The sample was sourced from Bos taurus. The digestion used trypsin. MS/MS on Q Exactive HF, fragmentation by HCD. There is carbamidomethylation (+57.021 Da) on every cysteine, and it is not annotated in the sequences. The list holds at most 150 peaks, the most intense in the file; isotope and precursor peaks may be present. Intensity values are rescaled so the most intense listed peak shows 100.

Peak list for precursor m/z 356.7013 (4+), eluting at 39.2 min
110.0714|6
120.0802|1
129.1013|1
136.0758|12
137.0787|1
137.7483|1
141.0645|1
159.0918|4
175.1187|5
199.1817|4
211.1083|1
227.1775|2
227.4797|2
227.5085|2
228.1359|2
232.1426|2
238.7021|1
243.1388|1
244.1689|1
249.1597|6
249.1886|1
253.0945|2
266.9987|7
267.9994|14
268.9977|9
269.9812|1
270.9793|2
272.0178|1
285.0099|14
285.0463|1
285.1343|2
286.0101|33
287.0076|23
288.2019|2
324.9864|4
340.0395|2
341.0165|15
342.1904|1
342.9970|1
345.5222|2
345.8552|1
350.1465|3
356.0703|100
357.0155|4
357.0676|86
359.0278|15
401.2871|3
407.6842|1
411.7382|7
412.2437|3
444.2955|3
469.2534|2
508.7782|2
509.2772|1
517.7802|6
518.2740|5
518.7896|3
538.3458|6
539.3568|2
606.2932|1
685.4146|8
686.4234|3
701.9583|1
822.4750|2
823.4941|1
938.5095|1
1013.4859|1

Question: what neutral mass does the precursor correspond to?
1422.776 Da [(m/z − 1.00728) × 4].

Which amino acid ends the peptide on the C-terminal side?
R, that is, arginine.

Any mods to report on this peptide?
No, nothing to report.

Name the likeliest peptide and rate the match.
1. LLYPDHFHLLR: 99%

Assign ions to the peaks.
* 110.0714 = imm. H
* 120.0802 = imm. F
* 136.0758 = imm. Y
* 137.0787 = imm. Y M+1
* 175.1187 = y1+
* 199.1817 = a2+
* 227.1775 = b2+
* 288.2019 = y2+
* 345.5222 = y8+++
* 345.8552 = y8+++ M+1
* 350.1465 = int. PDH
* 401.2871 = y3+
* 411.7382 = y6++
* 412.2437 = y6++ M+1
* 469.2534 = y7++
* 508.7782 = y8-H2O++
* 509.2772 = y8-H2O++ M+1
* 517.7802 = y8++
* 538.3458 = y4+
* 685.4146 = y5+
* 686.4234 = y5+ M+1
* 822.4750 = y6+

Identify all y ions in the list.
y1, y2, y3, y4, y5, y6, y7 and y8.

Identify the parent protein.
Serine/threonine-protein phosphatase (PPP5C, F1N719), residues 291 to 301.